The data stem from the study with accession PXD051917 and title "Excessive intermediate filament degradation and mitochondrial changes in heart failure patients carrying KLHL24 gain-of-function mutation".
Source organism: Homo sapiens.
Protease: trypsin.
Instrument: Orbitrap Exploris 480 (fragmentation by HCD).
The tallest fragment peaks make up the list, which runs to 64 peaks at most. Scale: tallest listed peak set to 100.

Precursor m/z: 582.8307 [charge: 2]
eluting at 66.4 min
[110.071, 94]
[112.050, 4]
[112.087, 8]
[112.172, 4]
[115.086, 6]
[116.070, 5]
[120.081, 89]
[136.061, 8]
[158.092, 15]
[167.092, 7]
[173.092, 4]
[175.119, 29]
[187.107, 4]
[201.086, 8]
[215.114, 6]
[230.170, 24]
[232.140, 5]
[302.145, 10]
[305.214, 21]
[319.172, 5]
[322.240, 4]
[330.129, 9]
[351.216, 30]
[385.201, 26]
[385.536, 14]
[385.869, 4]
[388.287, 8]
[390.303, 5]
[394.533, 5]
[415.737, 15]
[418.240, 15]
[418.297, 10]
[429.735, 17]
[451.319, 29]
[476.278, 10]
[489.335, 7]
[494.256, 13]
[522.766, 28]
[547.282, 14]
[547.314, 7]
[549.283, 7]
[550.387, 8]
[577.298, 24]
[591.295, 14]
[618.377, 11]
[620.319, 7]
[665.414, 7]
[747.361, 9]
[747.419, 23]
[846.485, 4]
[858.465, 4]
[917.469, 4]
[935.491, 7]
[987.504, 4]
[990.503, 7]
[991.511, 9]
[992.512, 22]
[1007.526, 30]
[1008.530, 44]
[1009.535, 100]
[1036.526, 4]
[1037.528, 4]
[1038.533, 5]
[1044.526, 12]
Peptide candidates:
- (tmtpro)-LAEEVSGR (99%)
PTMs: a TMTpro tag on the N-terminus; Monoisotopic mass: 1163.6471 Da; Backbone bonds with an ion: 7 of 7; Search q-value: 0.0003; Protein: Immunoglobulin superfamily member 3 (IGSF3, O75054); Taxon: Homo sapiens; Precursor neutral mass: 1163.647 Da
Assigned peaks:
y1+ 175.119
b4+ 747.419
tag ion 305.214
y4+ 418.240
y1-NH3+ 158.092
y5+ 547.282
b3+ 618.377
b1+ 418.297
y3-NH3+ 302.145
y7+ 747.361
imm R-NH3 112.087
b2+ 489.335
y2-NH3+ 215.114
y2+ 232.140
a1+ 390.303
y3+ 319.172
b5+ 846.485